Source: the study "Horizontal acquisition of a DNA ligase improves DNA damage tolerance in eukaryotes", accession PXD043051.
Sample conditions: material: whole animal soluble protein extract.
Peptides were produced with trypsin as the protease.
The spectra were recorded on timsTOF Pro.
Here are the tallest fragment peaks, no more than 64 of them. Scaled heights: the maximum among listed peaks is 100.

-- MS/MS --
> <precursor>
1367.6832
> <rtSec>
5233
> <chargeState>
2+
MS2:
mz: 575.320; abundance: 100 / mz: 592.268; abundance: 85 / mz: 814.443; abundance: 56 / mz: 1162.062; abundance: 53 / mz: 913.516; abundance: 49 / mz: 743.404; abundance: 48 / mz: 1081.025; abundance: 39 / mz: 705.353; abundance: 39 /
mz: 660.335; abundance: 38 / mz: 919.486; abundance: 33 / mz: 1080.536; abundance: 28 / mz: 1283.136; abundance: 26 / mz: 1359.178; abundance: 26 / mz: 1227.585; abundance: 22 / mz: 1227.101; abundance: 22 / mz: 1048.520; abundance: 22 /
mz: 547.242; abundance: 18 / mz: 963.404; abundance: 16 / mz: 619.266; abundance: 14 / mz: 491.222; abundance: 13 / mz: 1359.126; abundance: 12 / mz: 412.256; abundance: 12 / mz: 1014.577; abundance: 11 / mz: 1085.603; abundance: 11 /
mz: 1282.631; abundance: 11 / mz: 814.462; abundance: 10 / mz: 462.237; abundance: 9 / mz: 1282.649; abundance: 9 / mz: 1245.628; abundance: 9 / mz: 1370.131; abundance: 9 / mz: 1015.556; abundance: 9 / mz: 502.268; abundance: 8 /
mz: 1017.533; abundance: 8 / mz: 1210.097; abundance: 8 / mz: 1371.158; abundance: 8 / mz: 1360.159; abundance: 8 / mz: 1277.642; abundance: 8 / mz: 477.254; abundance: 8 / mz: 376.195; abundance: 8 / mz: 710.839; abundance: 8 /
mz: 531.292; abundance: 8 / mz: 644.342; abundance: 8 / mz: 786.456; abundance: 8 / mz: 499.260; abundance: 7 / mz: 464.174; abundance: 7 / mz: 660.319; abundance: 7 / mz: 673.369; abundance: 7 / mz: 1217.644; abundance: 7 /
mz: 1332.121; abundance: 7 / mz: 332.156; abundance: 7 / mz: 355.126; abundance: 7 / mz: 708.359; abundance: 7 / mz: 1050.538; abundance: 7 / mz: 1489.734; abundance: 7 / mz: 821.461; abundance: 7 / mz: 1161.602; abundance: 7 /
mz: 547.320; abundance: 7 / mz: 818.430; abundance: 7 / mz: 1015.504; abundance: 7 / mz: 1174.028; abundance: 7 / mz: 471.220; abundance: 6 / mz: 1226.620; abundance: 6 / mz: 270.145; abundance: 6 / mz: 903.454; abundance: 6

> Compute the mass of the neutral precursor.
2733.352 Da [(m/z − 1.00728) × 2].

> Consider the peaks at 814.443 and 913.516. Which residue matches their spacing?
A difference of 99.073 is observed; it matches valine (V), residue mass 99.068.

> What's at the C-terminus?
R, arginine.

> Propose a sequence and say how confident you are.
VAIQYPAAVTAC(cam)NVDLETLITDSNR
Probability: 99%

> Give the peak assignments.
{"376.195": "y3+", "412.256": "b4+", "491.222": "y4+", "502.268": "internal-IQYP", "547.320": "a5+", "575.320": "b5+", "592.268": "y5+", "705.353": "y6+", "743.404": "b7+", "786.456": "a8+", "814.443": "b8+", "818.430": "y7+", "913.516": "b9+", "919.486": "y8+", "1014.577": "b10+", "1048.520": "y9+", "1080.536": "y20++", "1085.603": "b11+", "1161.602": "y10+", "1162.062": "y21++", "1245.628": "b12+", "1282.631": "y23++", "1283.136": "y23++ iso1", "1359.178": "precursor-NH3++", "1489.734": "y13+"}

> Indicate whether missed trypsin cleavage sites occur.
It has none.

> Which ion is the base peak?
The identity of the m/z 575.320 peak is b5+: the first 5 residues (VAIQY), charge 1+.

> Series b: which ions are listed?
b4, b5, b7, b8, b9, b10, b11 and b12.

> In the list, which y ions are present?
y3, y4, y5, y6, y7, y8, y9, y10, y13, y20, y21 and y23.